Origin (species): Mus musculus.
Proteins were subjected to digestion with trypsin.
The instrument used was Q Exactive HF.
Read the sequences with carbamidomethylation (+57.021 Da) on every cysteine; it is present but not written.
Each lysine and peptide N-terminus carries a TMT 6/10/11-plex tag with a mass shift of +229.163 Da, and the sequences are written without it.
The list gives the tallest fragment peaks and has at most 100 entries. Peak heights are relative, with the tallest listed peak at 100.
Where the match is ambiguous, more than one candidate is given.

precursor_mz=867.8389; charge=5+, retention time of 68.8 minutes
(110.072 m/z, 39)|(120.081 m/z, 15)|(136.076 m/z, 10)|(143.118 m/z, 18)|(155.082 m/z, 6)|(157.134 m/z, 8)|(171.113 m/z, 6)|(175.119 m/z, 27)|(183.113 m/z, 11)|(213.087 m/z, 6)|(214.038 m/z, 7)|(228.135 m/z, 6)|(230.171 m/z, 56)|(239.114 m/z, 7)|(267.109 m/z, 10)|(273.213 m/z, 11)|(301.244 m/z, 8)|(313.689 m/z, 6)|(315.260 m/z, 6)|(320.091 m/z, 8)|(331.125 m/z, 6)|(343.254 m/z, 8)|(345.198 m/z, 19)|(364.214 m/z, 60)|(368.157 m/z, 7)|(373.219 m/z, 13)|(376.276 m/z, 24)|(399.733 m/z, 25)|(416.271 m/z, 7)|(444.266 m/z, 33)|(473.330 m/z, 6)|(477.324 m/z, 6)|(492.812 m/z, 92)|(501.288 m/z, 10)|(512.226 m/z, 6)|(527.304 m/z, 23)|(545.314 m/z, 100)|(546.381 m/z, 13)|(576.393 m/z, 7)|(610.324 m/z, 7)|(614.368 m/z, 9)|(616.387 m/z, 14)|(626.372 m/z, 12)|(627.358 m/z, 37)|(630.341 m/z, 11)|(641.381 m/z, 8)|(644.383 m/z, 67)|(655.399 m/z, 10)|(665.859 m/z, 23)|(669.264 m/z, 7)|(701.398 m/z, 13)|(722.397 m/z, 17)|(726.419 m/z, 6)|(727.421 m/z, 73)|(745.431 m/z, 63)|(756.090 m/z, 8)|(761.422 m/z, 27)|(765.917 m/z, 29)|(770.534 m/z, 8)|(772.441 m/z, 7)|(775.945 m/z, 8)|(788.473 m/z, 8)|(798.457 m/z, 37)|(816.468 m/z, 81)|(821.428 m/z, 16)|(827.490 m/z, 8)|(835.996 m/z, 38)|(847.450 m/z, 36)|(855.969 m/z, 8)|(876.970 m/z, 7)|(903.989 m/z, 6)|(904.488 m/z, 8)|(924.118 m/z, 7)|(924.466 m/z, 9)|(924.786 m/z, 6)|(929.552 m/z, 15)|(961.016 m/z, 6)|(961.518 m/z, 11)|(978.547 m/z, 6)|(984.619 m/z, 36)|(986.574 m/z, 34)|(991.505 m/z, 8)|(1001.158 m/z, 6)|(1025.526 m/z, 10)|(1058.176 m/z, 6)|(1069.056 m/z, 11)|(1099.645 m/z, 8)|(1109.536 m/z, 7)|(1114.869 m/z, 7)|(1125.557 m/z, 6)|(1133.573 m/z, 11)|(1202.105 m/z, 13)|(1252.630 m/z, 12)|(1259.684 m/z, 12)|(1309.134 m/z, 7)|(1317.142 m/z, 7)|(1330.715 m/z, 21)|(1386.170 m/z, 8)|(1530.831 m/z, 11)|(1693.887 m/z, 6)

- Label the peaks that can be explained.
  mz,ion
175.119,y1
627.358,y5
984.619,y6
492.812,y6²⁺
1259.684,y8
630.341,y8²⁺
1330.715,y9
665.859,y9²⁺
722.397,y10²⁺
1530.831,y11
765.917,y11²⁺
1693.887,y12
847.450,y12²⁺
903.989,y13²⁺
961.016,y14²⁺
1025.526,y15²⁺
1069.056,y16²⁺
1133.573,y17²⁺
1202.105,y18²⁺
1252.630,y19²⁺
1317.142,y20²⁺
924.118,y21³⁺
345.198,b1
444.266,b2
545.314,b3
644.383,b4
745.431,b5
816.468,b6
929.552,b7
986.574,b8
527.304,b3-H2O
626.372,b4-H2O
727.421,b5-H2O
798.457,b6-H2O
416.271,a2
616.387,a4
788.473,a6
143.118,internal IG-CO
171.113,internal IG
228.135,internal NL
239.114,internal TH
267.109,internal HE
320.091,internal GDM[Oxidation]
331.125,internal SEN
368.157,internal HET
110.072,H immonium
120.081,F immonium
136.076,Y immonium
230.171,intact tag
904.488,y13²⁺ M+1
961.518,y14²⁺ M+1

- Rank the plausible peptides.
  DVTVTAIGIGDM[Oxidation]FHETHESENLYSIACDKPQQVR (confidence 99%)

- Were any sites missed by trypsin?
  Missed cleavages: none.

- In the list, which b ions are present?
  b1, b2, b3, b4, b5, b6, b7 and b8.